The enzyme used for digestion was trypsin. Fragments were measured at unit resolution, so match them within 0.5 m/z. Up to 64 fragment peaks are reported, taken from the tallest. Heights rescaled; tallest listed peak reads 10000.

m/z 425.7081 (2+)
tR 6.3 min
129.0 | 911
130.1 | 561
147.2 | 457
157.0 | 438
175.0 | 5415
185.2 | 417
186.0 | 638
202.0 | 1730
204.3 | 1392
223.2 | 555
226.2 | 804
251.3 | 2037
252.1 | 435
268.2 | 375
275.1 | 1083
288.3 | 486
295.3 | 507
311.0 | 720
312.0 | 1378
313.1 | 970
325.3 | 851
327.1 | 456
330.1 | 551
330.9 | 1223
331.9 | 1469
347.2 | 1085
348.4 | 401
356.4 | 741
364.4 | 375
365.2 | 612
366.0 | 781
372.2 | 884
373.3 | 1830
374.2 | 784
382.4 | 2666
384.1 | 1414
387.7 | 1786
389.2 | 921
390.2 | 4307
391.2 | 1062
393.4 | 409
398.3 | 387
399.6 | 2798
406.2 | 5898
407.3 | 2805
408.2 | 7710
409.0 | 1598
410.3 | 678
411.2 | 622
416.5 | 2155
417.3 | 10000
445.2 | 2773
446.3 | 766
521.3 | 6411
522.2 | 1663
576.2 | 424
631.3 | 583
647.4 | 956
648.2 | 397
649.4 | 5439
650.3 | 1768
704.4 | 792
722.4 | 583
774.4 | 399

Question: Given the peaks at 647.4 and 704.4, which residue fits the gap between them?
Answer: Peak-to-peak difference 57.0; matches glycine (G), residue mass 57.0.

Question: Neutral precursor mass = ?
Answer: It comes to 849.402 Da, via (m/z − 1.00728) × 2.

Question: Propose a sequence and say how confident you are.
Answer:
1. SNKDMAGK (high)

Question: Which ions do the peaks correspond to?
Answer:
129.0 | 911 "none"
130.1 | 561 "none"
147.2 | 457 "y1"
157.0 | 438 "none"
175.0 | 5415 "none"
185.2 | 417 "b2-NH3"
186.0 | 638 "none"
202.0 | 1730 "b2"
204.3 | 1392 "y2"
223.2 | 555 "none"
226.2 | 804 "none"
251.3 | 2037 "none"
252.1 | 435 "none"
268.2 | 375 "none"
275.1 | 1083 "y3"
288.3 | 486 "none"
295.3 | 507 "none"
311.0 | 720 "none"
312.0 | 1378 "none"
313.1 | 970 "none"
325.3 | 851 "y6++"
327.1 | 456 "none"
330.1 | 551 "b3"
330.9 | 1223 "none"
331.9 | 1469 "none"
347.2 | 1085 "none"
348.4 | 401 "none"
356.4 | 741 "none"
364.4 | 375 "none"
365.2 | 612 "none"
366.0 | 781 "none"
372.2 | 884 "none"
373.3 | 1830 "none"
374.2 | 784 "none"
382.4 | 2666 "y7++"
384.1 | 1414 "none"
387.7 | 1786 "none"
389.2 | 921 "y4-NH3"
390.2 | 4307 "none"
391.2 | 1062 "none"
393.4 | 409 "none"
398.3 | 387 "none"
399.6 | 2798 "none"
406.2 | 5898 "y4"
407.3 | 2805 "none"
408.2 | 7710 "none"
409.0 | 1598 "none"
410.3 | 678 "none"
411.2 | 622 "none"
416.5 | 2155 "none"
417.3 | 10000 "none"
445.2 | 2773 "b4"
446.3 | 766 "b4 isotope"
521.3 | 6411 "y5"
522.2 | 1663 "y5 isotope"
576.2 | 424 "b5"
631.3 | 583 "y6-H2O"
647.4 | 956 "b6"
648.2 | 397 "b6 isotope"
649.4 | 5439 "y6"
650.3 | 1768 "y6 isotope"
704.4 | 792 "b7"
722.4 | 583 "none"
774.4 | 399 "none"

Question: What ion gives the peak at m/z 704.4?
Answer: At m/z 704.4 the ion is b7, which denotes the first 7 residues (SNKDMAG), charge 1+.